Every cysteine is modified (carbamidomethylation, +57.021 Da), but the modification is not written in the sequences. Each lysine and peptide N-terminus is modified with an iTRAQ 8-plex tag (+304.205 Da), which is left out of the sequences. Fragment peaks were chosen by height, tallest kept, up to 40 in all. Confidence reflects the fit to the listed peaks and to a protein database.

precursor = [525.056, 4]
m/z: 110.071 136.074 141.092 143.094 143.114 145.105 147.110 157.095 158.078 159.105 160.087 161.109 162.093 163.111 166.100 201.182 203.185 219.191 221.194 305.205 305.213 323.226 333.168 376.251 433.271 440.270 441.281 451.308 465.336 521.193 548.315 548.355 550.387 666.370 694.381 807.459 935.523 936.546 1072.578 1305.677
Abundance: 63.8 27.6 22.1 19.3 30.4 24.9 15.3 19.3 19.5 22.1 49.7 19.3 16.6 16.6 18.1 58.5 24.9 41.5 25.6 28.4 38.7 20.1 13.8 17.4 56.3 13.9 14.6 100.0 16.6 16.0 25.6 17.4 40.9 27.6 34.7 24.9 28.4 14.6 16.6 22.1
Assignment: QNFIQHFSQIVK (99%)
PTMs: only the fixed ones; Chemical formula: C83[13C]14H153N25[15N]2O24; Calculated mass: 2096.1992 Da; Matched intensity: 27%; Cleavages seen: 6 of 11; Source protein: Farnesyl pyrophosphate synthase (Fdps, Q920E5); Protein's organism: Mus musculus; Stretches of unproven order: N2-F3, F7-I10, V11-K12
Fragment matches: y2 = 550.387, b1 = 433.271, b3 = 694.381, b4 = 807.459, b5 = 935.523, b6 = 1072.578, Imm-H = 110.071, tag ion = 305.213

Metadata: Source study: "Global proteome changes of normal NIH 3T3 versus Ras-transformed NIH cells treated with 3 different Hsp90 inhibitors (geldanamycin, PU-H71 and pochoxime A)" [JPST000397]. The sample originates from Mus musculus. The peptides come from proteins digested with trypsin. Acquisition was done on TripleTOF 5600.